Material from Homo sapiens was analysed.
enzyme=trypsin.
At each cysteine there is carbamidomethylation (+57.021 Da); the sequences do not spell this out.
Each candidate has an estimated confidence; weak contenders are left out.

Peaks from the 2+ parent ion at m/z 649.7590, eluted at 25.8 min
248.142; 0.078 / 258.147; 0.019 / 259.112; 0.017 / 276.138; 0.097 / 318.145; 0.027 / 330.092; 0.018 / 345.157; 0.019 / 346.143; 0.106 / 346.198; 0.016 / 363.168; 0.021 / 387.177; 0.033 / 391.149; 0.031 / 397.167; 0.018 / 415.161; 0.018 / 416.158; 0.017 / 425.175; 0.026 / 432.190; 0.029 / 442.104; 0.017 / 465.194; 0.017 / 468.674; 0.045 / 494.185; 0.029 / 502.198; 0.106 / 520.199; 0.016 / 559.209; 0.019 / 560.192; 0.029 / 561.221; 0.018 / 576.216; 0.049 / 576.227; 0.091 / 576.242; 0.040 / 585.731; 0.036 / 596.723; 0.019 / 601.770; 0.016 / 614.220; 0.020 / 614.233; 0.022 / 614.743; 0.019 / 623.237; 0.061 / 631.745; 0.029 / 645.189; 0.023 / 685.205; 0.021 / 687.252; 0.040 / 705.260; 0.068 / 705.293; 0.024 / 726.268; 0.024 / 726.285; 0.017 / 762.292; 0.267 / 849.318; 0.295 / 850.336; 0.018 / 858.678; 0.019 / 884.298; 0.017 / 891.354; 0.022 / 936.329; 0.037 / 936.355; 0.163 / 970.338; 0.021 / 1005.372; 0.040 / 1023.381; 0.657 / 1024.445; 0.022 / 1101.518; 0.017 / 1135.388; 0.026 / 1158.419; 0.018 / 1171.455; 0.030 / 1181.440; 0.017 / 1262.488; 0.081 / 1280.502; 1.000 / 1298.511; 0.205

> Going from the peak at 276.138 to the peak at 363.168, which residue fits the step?
The distance between the peaks is 87.030, which fits the residue mass of serine (S), 87.032.

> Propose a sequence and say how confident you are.
QFSSSGEWY(ph)K, 0.99

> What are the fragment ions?
y3 576.227; y4 705.260; y5 762.292; y6 849.318; y7 936.355; y7^2 468.674; y8 1023.381; y9^2 585.731; b2 276.138; b3 363.168; y4-H2O 687.252; y6-H2O^2 416.158; y8-H2O 1005.372; b2-NH3 259.112; b3-H2O 345.157; b3-NH3 346.143; b4-H2O 432.190; b5-NH3 520.199; b6-H2O 576.242; b7-H2O 705.293; b8-H2O 891.354; b9-NH3 1135.388; a2 248.142; p 1298.511

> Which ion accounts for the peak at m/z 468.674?
m/z 468.674 is assigned as y7^2, that is, the last 7 residues (SSGEWYK), charge 2+.

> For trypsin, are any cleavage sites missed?
Missed sites: 0.

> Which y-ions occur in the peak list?
y3, y4, y5, y6, y7, y8 and y9.